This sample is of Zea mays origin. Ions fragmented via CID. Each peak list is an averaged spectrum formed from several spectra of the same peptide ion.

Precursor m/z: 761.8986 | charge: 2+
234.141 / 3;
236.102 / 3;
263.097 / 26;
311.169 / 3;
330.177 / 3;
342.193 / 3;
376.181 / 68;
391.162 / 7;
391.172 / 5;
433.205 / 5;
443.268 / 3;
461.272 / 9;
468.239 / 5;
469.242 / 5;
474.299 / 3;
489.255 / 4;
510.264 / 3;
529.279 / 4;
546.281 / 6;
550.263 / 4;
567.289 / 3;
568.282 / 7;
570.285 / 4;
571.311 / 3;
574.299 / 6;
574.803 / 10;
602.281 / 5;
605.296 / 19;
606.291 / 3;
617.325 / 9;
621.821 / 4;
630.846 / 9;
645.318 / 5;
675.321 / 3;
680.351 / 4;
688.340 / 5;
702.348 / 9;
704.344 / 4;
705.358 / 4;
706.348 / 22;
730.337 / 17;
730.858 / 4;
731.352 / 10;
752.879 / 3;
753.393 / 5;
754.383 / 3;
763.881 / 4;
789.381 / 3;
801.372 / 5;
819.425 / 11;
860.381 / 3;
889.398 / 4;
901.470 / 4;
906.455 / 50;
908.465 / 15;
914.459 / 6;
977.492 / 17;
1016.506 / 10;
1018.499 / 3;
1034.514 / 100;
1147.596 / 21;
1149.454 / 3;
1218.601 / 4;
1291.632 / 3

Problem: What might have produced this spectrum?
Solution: FDLIGASITHYASK (prob. 99%)

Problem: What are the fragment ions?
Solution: 234.141 -> y2, 468.239 -> y4, 605.296 -> y5, 706.348 -> y6, 819.425 -> y7, 906.455 -> y8, 977.492 -> y9, 1034.514 -> y10, 1147.596 -> y11, 574.299 -> y11^2, 630.846 -> y12^2, 688.340 -> y13^2, 263.097 -> b2, 376.181 -> b3, 489.255 -> b4, 546.281 -> b5, 617.325 -> b6, 704.344 -> b7, 1218.601 -> b11, 645.318 -> b12^2, 1016.506 -> y10-18, 461.272 -> a4, 752.879 -> prec-18^2, 342.193 -> DLI internal, 606.291 -> y5 M+1, 753.393 -> prec-18^2 M+1